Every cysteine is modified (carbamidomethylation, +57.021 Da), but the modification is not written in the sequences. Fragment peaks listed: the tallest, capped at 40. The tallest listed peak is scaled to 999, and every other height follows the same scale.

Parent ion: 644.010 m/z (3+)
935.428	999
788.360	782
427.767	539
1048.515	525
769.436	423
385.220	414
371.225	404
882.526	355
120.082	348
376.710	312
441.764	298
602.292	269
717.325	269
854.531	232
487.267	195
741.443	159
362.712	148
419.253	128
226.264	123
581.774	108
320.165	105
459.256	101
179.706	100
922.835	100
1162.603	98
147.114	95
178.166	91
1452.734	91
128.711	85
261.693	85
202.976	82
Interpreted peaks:
m/z 487.267: y4
m/z 602.292: y5
m/z 717.325: y6
m/z 788.360: y7
m/z 935.428: y8
m/z 1048.515: y9
m/z 769.436: b6
m/z 385.220: b6 2+
m/z 882.526: b7
m/z 441.764: b7 2+
m/z 320.165: b5-NH3 2+
m/z 376.710: b6-NH3 2+
m/z 741.443: a6
m/z 854.531: a7
m/z 120.082: imm. F
Leading candidate: KRENQLIIFADDTNPR
P(correct): 90%
Modifications: none | Formula: C83H136N26O27 | Theoretical neutral mass: 1929.0068 Da | Explained intensity: 70% | Backbone bonds with an ion: 7 of 15 | Protein: Splicing factor 3B subunit 3 (LOC113496785, A0A7E5VUV2) | Location: 1017-1032 | Observed mass: 1929.008 Da

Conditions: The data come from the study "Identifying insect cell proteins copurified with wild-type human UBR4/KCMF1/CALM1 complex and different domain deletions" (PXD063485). Material from Trichoplusia ni was analysed. Sample details: strain: High Five cells; material: purified recombinant human UBR4/KCMF1/CALM1 complex with copurified insect proteins; extract: HisTrap affinity and size-exclusion purification. Proteins were subjected to digestion with trypsin. Spectra were acquired by HCD fragmentation; the instrument was Orbitrap Exploris 480.